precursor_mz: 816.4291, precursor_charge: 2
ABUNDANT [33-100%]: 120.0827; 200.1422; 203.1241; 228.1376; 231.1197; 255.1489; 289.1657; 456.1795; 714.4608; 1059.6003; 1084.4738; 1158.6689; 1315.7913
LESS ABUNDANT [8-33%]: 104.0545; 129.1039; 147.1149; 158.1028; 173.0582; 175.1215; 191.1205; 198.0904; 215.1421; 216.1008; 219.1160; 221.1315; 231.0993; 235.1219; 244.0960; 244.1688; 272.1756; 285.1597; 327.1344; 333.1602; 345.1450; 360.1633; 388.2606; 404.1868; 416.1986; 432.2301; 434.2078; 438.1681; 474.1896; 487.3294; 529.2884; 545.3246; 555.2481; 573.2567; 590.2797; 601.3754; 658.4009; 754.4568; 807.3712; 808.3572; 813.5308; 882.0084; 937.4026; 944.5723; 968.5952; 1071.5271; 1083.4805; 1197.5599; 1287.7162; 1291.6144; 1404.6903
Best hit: N[+0.9840]GATEVDMVINVGALK
Certainty: 99%
Modified residues: deamidation on N1
Calculated mass: 1630.8236 Da
Intensity explained: 35%
Backbone bonds with an ion: 12 of 15
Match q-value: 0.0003
Protein: Deoxyribose-phosphate aldolase (deoC, A0AAW8RDN6)
Protein positions: 83-98
Species: Carnobacterium divergens
Order taken from the database: N1-G2, G13-L15
Annotation: [(104.0545, "Imm-M"), (129.1039, "y1-H2O+"), (147.1149, "y1+"), (173.0582, "b2+"), (216.1008, "a3+"), (228.1376, "int. VGA"), (244.0960, "b3+"), (327.1344, "b4-H2O+"), (345.1450, "b4+"), (388.2606, "y4+"), (456.1795, "b5-H2O+"), (474.1896, "b5+"), (487.3294, "y5+"), (555.2481, "b6-H2O+"), (573.2567, "b6+"), (601.3754, "y6+"), (714.4608, "y7+"), (813.5308, "y8+"), (944.5723, "y9+"), (1059.6003, "y10+"), (1158.6689, "y11+"), (1287.7162, "y12+")]

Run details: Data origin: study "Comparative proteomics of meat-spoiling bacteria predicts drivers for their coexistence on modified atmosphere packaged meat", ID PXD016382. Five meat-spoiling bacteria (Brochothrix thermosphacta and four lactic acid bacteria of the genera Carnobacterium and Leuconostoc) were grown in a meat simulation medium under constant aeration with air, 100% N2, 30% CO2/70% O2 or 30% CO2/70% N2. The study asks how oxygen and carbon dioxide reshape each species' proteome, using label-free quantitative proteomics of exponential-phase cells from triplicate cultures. Sample details: material: bacterial cells; medium: meat simulation medium; time: exponential growth phase. Digest: trypsin. Precursors were fragmented using HCD; instrument: Q Exactive HF-X.